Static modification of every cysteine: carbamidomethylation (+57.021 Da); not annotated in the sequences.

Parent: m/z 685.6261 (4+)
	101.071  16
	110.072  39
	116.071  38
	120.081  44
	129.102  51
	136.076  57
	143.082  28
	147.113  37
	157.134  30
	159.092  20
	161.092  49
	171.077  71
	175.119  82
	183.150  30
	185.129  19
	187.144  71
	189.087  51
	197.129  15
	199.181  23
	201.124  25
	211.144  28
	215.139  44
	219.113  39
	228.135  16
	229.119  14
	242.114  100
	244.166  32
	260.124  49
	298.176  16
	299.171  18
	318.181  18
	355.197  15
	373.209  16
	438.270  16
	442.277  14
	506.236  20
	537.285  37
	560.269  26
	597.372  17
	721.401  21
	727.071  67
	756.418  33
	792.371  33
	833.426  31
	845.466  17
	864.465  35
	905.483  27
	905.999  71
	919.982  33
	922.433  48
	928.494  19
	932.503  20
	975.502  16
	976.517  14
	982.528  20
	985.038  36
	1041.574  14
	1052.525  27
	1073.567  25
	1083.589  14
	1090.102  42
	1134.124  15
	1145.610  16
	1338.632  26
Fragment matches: y1 (147.113), y5 (597.372), y9 (982.528), y10 (1083.589), y16(2+) (864.465), y17(2+) (928.494), y18(2+) (985.038), y19(2+) (1041.574), y20(2+) (1090.102), y20(3+) (727.071), b2 (189.087), b3 (260.124), b4 (373.209), y1-H2O (129.102), y17-NH3(2+) (919.982), y18-NH3(2+) (976.517), b2-H2O (171.077), b3-H2O (242.114), b4-H2O (355.197), b18-H2O(2+) (905.999), a2 (161.092), internal-SPL (298.176), internal-LQG (299.171), immonium Q (101.071), immonium H (110.072)
Match: STALTSPLLQGLHISHTAQADLHSLK, 0.90
Monoisotopic mass: 2738.4715 Da; Precursor mass error: +1.4 ppm; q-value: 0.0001; Organism: Mus musculus; Neutral mass: 2738.475 Da; Stretches of unproven order: S1-T2, T5-S6, G11-H16, A18-D21, L22-L25

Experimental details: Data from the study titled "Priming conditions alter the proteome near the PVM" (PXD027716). In terms of species, the sample is from Mus musculus. The enzyme used for digestion was trypsin. Acquired on Q Exactive HF with HCD.